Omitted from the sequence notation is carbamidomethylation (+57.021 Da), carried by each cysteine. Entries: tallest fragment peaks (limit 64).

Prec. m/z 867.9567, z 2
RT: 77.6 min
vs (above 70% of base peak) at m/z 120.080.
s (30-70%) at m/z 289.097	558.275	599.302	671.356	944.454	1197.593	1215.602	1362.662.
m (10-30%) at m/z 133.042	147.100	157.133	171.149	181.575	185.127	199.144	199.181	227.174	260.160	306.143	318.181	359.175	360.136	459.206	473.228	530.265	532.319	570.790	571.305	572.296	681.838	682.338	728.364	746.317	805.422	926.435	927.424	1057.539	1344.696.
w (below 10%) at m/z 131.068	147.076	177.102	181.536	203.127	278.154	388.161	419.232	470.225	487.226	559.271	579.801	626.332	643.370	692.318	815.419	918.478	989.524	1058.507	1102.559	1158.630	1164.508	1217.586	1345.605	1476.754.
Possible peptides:
* VVCQALGSEITGFLLAG | confident
Share of listed intensity explained: 61% | Bond coverage: 13 of 16 | Protein's organism: Homo sapiens | Neutral mass: 1733.899 Da
Marked peaks: 120.080 Imm-F, 133.042 Imm-C(cam), 147.076 y_2, 157.133 internal-AL-CO, 171.149 a_2, 185.127 internal-AL, 199.144 b_2, 199.181 internal-LL-CO, 227.174 internal-LL, 260.160 y_3, 289.097 internal-CQ, 306.143 internal-TGF, 318.181 internal-GFL, 359.175 b_3, 360.136 internal-CQA, 487.226 b_4, 558.275 b_5, 671.356 b_6, 728.364 b_7, 815.419 b_8, 926.435 b_9-H2O, 927.424 b_9-NH3, 944.454 b_9, 989.524 y_10-H2O, 1057.539 b_10, 1197.593 b_12-H2O, 1215.602 b_12, 1362.662 b_13

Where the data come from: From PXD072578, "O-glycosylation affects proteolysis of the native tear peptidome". Derived from Homo sapiens. Endogenous (native) tear fluid peptides were profiled to characterise circulating O-glycopeptides and how O-glycan proximity affects proteolytic cleavage. Tear fluid from two individual donors and one pooled sample was analysed label-free without enzymatic digestion. Recorded for this sample: material: tear fluid; extract: endogenous peptides (10 kDa filtrate). The peptides were not produced by a protease digestion step. Instrument: Orbitrap Eclipse; fragmentation: HCD.